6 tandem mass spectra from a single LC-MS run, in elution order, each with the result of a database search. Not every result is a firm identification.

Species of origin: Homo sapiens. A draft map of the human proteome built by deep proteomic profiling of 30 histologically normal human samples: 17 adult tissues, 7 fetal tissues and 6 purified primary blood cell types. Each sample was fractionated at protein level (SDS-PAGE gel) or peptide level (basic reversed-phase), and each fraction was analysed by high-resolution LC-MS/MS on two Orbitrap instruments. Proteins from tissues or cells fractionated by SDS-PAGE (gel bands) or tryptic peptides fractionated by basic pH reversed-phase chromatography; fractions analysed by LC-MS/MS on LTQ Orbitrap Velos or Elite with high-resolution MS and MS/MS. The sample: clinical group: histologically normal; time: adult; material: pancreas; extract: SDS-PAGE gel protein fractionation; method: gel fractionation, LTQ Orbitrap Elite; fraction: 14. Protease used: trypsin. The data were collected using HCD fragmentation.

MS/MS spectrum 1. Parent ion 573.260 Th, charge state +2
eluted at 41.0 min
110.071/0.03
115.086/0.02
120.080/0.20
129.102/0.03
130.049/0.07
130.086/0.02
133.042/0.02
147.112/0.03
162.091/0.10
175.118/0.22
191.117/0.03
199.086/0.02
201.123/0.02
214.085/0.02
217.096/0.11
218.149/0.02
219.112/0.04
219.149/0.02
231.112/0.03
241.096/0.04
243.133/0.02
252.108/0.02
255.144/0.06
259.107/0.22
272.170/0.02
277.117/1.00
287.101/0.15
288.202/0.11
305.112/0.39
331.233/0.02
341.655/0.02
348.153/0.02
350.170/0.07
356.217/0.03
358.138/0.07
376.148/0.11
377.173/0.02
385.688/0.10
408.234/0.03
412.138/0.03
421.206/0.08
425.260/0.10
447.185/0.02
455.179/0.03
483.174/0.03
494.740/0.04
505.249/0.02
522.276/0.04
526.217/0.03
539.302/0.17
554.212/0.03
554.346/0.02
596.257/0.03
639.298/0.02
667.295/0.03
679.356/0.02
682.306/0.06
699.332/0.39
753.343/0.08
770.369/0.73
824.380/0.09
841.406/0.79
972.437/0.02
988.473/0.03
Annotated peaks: 110.071 -> imm(H) | 120.080 -> imm(F) | 130.049 -> a1 | 133.042 -> imm(C(cam)) | 175.118 -> y1 | 191.117 -> internal FA-CO | 219.112 -> internal FA | 252.108 -> internal NH | 277.117 -> a2 | 287.101 -> b2-H2O | 288.202 -> y2 | 305.112 -> b2 | 341.655 -> y5-NH3²⁺ | 348.153 -> a3 | 350.170 -> y5²⁺ | 358.138 -> b3-H2O | 376.148 -> b3 | 377.173 -> y6-NH3²⁺ | 385.688 -> y6²⁺ | 408.234 -> y3-NH3 | 412.138 -> internal C[+57.0215]NH | 421.206 -> y7²⁺ | 425.260 -> y3 | 447.185 -> b4 | 483.174 -> internal AC[+57.0215]NH | 494.740 -> y8²⁺ | 522.276 -> y4-NH3 | 539.302 -> y4 | 682.306 -> y5-NH3 | 699.332 -> y5 | 753.343 -> y6-NH3 | 770.369 -> y6 | 824.380 -> y7-NH3 | 841.406 -> y7 | 988.473 -> y8
Top candidate: [+42.0106]-DFAAC[+57.0215]NHLR
Confidence: high
Not ruled out: -
Backbone bonds with an ion: 8 of 8
Species: Homo sapiens
Neutral mass: 1144.505 Da

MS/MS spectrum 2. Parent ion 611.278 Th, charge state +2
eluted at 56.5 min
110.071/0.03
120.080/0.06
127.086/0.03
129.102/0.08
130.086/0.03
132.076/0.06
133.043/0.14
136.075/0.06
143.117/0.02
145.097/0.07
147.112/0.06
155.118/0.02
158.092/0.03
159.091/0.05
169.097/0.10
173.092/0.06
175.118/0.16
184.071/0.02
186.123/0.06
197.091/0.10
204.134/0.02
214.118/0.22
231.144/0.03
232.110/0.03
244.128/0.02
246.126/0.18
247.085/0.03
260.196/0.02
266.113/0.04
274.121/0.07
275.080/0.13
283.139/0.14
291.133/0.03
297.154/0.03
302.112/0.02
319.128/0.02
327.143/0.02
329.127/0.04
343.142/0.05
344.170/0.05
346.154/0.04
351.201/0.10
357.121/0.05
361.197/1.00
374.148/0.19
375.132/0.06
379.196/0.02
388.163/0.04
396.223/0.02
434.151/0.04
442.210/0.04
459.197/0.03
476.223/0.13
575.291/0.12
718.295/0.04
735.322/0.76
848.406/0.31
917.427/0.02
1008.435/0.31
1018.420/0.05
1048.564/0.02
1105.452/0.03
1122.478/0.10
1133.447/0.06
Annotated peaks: 133.043 -> imm(C(cam)) | 158.092 -> y1-NH3 | 159.091 -> imm(W) | 175.118 -> y1 | 186.123 -> a2 | 197.091 -> b2-NH3 | 214.118 -> b2 | 246.126 -> internal C[+57.0215]I-CO | 247.085 -> internal NC[+57.0215]-CO | 274.121 -> internal C[+57.0215]I | 275.080 -> internal NC[+57.0215] | 302.112 -> internal DW | 344.170 -> y2-NH3 | 346.154 -> a3 | 357.121 -> b3-NH3 | 361.197 -> y2 | 374.148 -> b3 | 375.132 -> internal C[+57.0215]VD | 388.163 -> internal NC[+57.0215]I | 434.151 -> internal C[+57.0215]IC[+57.0215] | 459.197 -> y3-NH3 | 476.223 -> y3 | 575.291 -> y4 | 718.295 -> y5-NH3 | 735.322 -> y5 | 848.406 -> y6 | 1008.435 -> y7 | 1105.452 -> y8-NH3 | 1122.478 -> y8
Top candidate: VNC[+57.0215]IC[+57.0215]VDWR
Confidence: high
Not ruled out: -
Backbone bonds with an ion: 8 of 8
Species: Homo sapiens
Neutral mass: 1220.541 Da

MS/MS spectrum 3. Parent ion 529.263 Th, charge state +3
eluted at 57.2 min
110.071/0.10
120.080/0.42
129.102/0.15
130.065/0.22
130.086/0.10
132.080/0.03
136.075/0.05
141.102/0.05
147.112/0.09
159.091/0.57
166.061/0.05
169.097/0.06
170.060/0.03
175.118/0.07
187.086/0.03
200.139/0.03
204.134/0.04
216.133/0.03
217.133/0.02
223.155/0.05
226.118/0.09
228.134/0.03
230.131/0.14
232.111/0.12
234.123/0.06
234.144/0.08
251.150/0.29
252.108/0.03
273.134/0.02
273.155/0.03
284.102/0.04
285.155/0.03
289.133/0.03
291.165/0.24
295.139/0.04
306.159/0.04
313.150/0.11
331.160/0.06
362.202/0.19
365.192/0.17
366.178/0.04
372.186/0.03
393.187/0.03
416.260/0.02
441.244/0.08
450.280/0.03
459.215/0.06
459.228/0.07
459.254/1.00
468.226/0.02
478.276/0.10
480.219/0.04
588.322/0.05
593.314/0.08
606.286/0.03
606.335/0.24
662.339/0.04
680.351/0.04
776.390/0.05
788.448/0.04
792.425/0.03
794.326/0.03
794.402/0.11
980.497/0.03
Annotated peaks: 110.071 -> imm(H) | 120.080 -> imm(F) | 129.102 -> y1-H2O | 130.086 -> y1-NH3 | 141.102 -> internal PA-CO | 147.112 -> y1 | 159.091 -> imm(W) | 169.097 -> internal PA | 200.139 -> internal NL-CO | 216.133 -> y2-H2O | 223.155 -> a2 | 226.118 -> internal PAG | 228.134 -> internal NL | 230.131 -> y5²⁺ | 234.144 -> y2 | 251.150 -> b2 | 252.108 -> internal HN | 273.155 -> y3-H2O | 291.165 -> y3 | 313.150 -> internal PAGS | 362.202 -> y4 | 365.192 -> b3 | 441.244 -> y5-H2O | 450.280 -> a4 | 459.254 -> y5 | 478.276 -> b4 | 480.219 -> internal HNLN[+0.9840]
Top candidate: LHNLN[+0.9840]SNWFPAGSK
Confidence: medium
Not ruled out: LHNLNSN[+0.9840]WFPAGSK (very low)
Localization is not certain.
Neutral mass: 1584.767 Da

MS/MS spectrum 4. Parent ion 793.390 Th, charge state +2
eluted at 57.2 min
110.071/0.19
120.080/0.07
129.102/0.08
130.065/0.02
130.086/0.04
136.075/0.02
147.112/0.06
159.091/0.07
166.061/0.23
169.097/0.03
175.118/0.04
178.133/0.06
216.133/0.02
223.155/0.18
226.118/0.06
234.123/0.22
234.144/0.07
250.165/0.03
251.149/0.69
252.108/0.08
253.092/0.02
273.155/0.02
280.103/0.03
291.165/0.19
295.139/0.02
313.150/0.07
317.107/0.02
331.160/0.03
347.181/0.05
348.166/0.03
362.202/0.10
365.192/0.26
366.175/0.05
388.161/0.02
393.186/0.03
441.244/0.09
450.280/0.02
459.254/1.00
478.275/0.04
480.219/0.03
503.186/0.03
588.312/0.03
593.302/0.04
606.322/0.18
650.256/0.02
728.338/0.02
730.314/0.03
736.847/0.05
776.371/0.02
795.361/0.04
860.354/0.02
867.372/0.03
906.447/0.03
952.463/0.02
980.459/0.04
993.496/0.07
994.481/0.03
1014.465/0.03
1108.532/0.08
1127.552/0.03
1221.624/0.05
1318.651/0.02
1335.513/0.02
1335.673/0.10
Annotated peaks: 110.071 -> imm(H) | 120.080 -> imm(F) | 129.102 -> y1-H2O | 130.086 -> y1-NH3 | 147.112 -> y1 | 159.091 -> imm(W) | 169.097 -> internal PA | 216.133 -> y2-H2O | 223.155 -> a2 | 226.118 -> internal PAG | 234.144 -> y2 | 251.149 -> b2 | 252.108 -> internal HN | 273.155 -> y3-H2O | 291.165 -> y3 | 313.150 -> internal PAGS | 317.107 -> internal N[+0.9840]SN | 347.181 -> b3-H2O | 348.166 -> b3-NH3 | 362.202 -> y4 | 365.192 -> b3 | 388.161 -> internal SNW | 441.244 -> y5-H2O | 450.280 -> a4 | 459.254 -> y5 | 478.275 -> b4 | 480.219 -> internal HNLN[+0.9840] | 503.186 -> internal N[+0.9840]SNW | 588.312 -> y6-H2O | 593.302 -> b5 | 606.322 -> y6 | 728.338 -> y13-NH3²⁺ | 736.847 -> y13²⁺ | 776.371 -> b7-H2O | 906.447 -> y8 | 952.463 -> a8 | 980.459 -> b8
Top candidate: LHNLN[+0.9840]SNWFPAGSK
Confidence: high
Not ruled out: -
Backbone bonds with an ion: 12 of 13
Neutral mass: 1584.765 Da

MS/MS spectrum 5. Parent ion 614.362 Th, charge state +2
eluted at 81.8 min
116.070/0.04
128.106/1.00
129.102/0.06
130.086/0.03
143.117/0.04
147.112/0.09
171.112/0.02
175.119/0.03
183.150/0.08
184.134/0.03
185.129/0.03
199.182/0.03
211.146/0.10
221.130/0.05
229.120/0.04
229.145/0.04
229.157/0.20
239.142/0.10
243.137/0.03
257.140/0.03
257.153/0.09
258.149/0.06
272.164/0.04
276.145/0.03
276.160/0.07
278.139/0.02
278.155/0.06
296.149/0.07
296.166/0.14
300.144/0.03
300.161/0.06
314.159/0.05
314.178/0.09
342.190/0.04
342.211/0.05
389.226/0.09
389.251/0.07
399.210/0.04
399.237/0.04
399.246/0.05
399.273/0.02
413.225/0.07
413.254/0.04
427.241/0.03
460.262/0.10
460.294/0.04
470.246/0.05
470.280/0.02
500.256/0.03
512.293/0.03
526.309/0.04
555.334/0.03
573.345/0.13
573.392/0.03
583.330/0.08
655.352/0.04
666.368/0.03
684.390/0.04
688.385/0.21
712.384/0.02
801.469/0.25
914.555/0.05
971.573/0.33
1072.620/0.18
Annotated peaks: 128.106 -> a1 | 129.102 -> y1-H2O | 130.086 -> y1-NH3 | 143.117 -> internal GL-CO | 147.112 -> y1 | 171.112 -> internal GL | 185.129 -> internal LA | 229.157 -> a2 | 688.385 -> y6 | 801.469 -> y7 | 914.555 -> y8 | 971.573 -> y9 | 1072.620 -> y10
Top candidate: [+42.0106]-LTGLLDLALEK
Confidence: high
Not ruled out: -
Backbone bonds with an ion: 6 of 10
Species: Homo sapiens
Neutral mass: 1226.709 Da

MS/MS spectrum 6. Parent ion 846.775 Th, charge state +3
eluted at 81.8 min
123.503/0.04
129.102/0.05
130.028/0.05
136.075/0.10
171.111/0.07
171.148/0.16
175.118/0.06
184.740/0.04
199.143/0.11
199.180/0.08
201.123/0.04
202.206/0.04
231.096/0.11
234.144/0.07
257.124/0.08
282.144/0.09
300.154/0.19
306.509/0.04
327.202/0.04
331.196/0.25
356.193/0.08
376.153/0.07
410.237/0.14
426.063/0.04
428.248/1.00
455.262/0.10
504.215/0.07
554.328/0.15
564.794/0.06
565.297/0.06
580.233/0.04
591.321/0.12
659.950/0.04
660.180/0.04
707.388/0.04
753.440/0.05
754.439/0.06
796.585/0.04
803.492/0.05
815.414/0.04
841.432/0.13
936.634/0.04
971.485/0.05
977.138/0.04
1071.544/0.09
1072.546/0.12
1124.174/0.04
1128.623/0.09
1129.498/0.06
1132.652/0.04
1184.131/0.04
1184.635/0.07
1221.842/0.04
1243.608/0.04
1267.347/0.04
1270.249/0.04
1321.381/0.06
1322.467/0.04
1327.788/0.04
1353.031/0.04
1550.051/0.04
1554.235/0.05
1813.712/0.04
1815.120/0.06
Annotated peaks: 129.102 -> y1-H2O | 136.075 -> imm(Y) | 171.111 -> internal VA | 171.148 -> a2 | 199.143 -> b2 | 231.096 -> internal TE | 234.144 -> y2 | 257.124 -> internal GAQ | 282.144 -> internal PPS | 327.202 -> b4 | 331.196 -> y3 | 356.193 -> internal VGAQ | 376.153 -> internal M[+15.9949]LD | 410.237 -> y4-H2O | 428.248 -> y4 | 455.262 -> b5 | 504.215 -> internal QM[+15.9949]LD | 554.328 -> b6 | 591.321 -> y5
Top candidate: VVGAQVAQM[+15.9949]LDILLTEYSYPPSK
Confidence: fairly high
Not ruled out: -
Backbone bonds with an ion: 8 of 22
Species: Homo sapiens
Neutral mass: 2537.303 Da